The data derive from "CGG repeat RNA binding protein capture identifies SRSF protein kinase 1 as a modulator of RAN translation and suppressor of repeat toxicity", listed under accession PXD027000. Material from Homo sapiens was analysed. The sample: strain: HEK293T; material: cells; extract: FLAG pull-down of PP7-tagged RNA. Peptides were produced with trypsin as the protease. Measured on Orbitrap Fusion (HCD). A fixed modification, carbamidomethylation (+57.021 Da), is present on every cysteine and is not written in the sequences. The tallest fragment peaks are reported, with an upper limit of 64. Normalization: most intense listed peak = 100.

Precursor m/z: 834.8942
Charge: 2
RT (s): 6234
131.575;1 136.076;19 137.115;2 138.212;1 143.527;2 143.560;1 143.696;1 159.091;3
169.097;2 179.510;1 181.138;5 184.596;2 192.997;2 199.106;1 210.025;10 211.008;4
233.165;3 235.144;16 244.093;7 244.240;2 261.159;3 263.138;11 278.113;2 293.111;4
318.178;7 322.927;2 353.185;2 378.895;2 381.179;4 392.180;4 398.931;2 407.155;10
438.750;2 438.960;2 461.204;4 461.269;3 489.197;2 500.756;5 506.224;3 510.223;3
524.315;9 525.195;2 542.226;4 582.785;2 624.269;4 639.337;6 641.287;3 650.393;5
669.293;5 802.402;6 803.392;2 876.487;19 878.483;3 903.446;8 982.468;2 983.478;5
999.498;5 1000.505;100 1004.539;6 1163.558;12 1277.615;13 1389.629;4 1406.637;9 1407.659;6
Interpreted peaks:
y1: 181.138
y4: 524.315
y5: 639.337
y6: 802.402
y7: 903.446
y8: 1000.505
y8++: 500.756
y9: 1163.558
y10: 1277.615
y11: 1406.637
b2: 263.138
b3: 392.180
b4: 506.224
b5: 669.293
y8-NH3: 983.478
y11-NH3: 1389.629
b4-NH3: 489.197
a2: 235.144
a5: 641.287
PT internal: 199.106
EN internal: 244.093
NY internal: 278.113
YE internal: 293.111
YEN internal: 407.155
immonium Y: 136.076
Peptide candidates:
- VYENYPTYDLTER[Label:13C(6)], probability 99%
PTMs: a heavy SILAC label on R13; Chemical formula: C69[13C]6H107N17O26; Calculated monoisotopic mass: 1667.7774 Da; Mass error: -2.2 ppm; Intensity explained: 67%; Protein: Protein DEK (DEK, P35659); Protein's organism: Homo sapiens; Order taken from the database: V1-Y2, L10-E12